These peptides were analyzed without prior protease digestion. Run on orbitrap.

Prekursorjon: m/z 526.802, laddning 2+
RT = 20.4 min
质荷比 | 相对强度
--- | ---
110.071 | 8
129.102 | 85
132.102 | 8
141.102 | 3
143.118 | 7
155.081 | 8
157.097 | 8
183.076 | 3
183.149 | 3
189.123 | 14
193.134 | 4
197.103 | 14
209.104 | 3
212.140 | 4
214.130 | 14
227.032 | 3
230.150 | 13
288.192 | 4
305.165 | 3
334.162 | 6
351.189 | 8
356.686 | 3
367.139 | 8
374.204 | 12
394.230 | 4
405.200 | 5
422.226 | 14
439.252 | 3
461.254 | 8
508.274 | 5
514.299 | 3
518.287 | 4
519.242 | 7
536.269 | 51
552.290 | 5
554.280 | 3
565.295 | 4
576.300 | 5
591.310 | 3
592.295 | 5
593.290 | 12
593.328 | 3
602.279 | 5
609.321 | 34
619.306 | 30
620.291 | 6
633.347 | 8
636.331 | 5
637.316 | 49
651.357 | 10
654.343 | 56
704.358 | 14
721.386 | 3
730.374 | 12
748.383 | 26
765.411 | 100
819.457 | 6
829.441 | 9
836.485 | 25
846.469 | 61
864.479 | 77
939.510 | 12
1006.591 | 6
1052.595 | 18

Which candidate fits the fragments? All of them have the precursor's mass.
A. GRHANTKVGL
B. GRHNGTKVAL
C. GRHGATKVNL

Answer: A, GRHANTKVGL. Counting the matched b and y ions gives 11 for A, 4 for B and 4 for C.

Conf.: 99%
Ion assignments:
imm H 110.07
int VG-28 129.10
y1 132.10
int VG 157.10
y2 189.12
b2-17 197.10
int HA 209.10
int TK-18 212.14
b2 214.13
int TK 230.15
y3 288.19
b3-17 334.16
b3 351.19
b7-18^2 374.20
a4 394.23
b4-17 405.20
b4 422.23
b9^2 461.25
a5 508.27
p-17^2 518.29
b5-17 519.24
b5 536.27
a6 609.32
b6-18 619.31
b6-17 620.29
b6 637.32
b7-17 748.38
b7 765.41
a8 836.49
b8-18 846.47
b8 864.48
p 1052.60